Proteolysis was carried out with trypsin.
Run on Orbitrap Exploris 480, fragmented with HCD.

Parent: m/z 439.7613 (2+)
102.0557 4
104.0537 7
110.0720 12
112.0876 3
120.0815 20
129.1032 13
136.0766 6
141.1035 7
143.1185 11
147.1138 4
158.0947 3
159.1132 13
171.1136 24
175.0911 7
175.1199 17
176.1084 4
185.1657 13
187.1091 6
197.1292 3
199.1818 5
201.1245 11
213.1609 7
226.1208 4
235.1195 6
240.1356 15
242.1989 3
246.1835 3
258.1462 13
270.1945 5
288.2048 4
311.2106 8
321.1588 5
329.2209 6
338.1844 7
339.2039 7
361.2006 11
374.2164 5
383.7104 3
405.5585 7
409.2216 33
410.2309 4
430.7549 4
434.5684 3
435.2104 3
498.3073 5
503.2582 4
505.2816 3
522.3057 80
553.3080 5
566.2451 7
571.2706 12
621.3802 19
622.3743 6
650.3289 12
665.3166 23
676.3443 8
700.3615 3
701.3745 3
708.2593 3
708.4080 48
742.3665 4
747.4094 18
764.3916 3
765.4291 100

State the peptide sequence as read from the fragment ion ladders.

The neutral mass calculated from the precursor m/z 439.7613 and charge 2+ is 877.508 Da.

The y series is read from the C-terminus and starts from water plus a proton (19.018):
y1 175.1199: +156.1021 = R
y2 338.1844: +163.0645 = Y
y3 409.2216: +71.0372 = A
y4 522.3057: +113.0841 = L/I
y5 621.3802: +99.0745 = V
y6 708.4080: +87.0278 = S
y7 765.4291: +57.0211 = G
What is left from the last y ion to MH+: 113.09 = L/I

b series, reading in from the N-terminus, initial value a proton (1.007):
b2 171.1136: +170.1063 = tentatively A + V, or G + L/I, order unknown
b3 258.1462: +87.0326 = S

Spectrum assigned to LGSVLAYR (calc. 877.502 Da). The steps do not tell L from I, so the letters chosen there are not shown by the ladders.

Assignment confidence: 99%
Peak identities: 765.4291 -> y7, 522.3057 -> y4, 708.4080 -> y6, 409.2216 -> y3, 171.1136 -> b2, 621.3802 -> y5, 175.1199 -> y1, 240.1356 -> b3-H2O, 258.1462 -> b3, 159.1132 -> internal SV-CO, 185.1657 -> internal VL-CO, 143.1185 -> a2, 338.1844 -> y2, 339.2039 -> b4-H2O, 213.1609 -> internal VL, 136.0766 -> imm Y, 187.1091 -> internal SV, 374.2164 -> y7-H2O(2+), 321.1588 -> y2-NH3, 430.7549 -> p-H2O(2+), 112.0876 -> imm R-NH3, 505.2816 -> y4-NH3, 158.0947 -> y1-NH3